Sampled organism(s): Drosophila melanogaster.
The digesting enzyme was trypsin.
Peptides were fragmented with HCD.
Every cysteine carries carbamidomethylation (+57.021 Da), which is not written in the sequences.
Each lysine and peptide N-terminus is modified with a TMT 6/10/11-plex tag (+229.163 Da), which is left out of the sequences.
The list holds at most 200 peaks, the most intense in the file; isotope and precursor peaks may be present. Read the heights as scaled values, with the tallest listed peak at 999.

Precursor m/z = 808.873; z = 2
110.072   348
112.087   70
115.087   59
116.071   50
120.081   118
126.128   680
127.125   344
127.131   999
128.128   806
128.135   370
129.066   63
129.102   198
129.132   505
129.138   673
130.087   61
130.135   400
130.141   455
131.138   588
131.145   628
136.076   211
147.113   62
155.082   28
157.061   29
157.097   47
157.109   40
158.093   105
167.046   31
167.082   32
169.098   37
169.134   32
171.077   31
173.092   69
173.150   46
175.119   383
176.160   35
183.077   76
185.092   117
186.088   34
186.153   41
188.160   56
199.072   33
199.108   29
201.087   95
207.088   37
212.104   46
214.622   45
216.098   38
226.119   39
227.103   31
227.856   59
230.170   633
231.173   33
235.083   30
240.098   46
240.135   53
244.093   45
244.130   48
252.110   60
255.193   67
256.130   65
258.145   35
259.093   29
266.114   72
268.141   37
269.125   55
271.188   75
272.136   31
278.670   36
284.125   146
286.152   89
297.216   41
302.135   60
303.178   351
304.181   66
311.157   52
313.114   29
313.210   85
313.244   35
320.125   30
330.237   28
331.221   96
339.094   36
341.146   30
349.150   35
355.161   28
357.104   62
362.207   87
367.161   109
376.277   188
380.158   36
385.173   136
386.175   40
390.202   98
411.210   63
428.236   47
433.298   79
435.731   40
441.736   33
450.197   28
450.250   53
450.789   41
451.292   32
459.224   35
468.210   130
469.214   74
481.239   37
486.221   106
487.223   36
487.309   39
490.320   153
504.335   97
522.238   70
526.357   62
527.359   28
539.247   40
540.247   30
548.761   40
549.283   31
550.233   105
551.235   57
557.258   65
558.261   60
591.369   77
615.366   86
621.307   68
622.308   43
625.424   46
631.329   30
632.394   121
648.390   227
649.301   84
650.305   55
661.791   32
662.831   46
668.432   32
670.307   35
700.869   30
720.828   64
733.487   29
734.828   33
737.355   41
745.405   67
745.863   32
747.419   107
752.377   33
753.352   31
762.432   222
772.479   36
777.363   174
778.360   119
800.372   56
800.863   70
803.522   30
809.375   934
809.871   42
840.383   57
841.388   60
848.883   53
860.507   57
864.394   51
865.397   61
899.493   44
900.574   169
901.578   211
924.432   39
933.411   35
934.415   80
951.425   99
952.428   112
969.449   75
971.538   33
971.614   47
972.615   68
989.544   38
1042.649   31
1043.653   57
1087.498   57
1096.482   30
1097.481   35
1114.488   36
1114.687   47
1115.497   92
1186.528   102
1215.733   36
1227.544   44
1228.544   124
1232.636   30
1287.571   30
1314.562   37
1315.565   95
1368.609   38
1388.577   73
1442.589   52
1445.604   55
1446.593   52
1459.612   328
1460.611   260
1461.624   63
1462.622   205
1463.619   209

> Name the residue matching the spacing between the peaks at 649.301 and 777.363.
The spacing of 128.062 matches glutamine (Q), whose residue mass is 128.059.

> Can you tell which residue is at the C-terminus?
R (arginine).

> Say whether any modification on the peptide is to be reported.
No modifications to list.

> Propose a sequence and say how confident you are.
1. CCVQSSYAEQR (confidence 99%)

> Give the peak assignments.
175.119 is y1, 303.178 is y2, 753.352 is y6, 840.383 is y7, 1227.544 is y10, 390.202 is b1, 550.233 is b2, 649.301 is b3, 777.363 is b4, 864.394 is b5, 951.425 is b6, 1114.488 is b7, 1314.562 is b9, 157.109 is y1-H2O, 158.093 is y1-NH3, 286.152 is y2-NH3, 933.411 is b6-H2O, 1096.482 is b7-H2O, 362.207 is a1, 522.238 is a2, 621.307 is a3, 112.087 is imm. R-NH3, 136.076 is imm. Y, 230.170 is intact tag, 126.128 is tag reporter, 127.125 is tag reporter, 127.131 is tag reporter, 128.128 is tag reporter, 128.135 is tag reporter, 129.132 is tag reporter, 129.138 is tag reporter, 130.135 is tag reporter, 130.141 is tag reporter, 131.138 is tag reporter, 131.145 is tag reporter, 231.173 is intact tag isotope, 304.181 is y2 isotope, 551.235 is b2 isotope, 622.308 is a3 isotope, 650.305 is b3 isotope, 778.360 is b4 isotope, 841.388 is y7 isotope, 952.428 is b6 isotope, 1097.481 is b7-H2O isotope

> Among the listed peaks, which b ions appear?
b1, b2, b3, b4, b5, b6, b7 and b9.

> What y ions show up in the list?
y1, y2, y6, y7 and y10.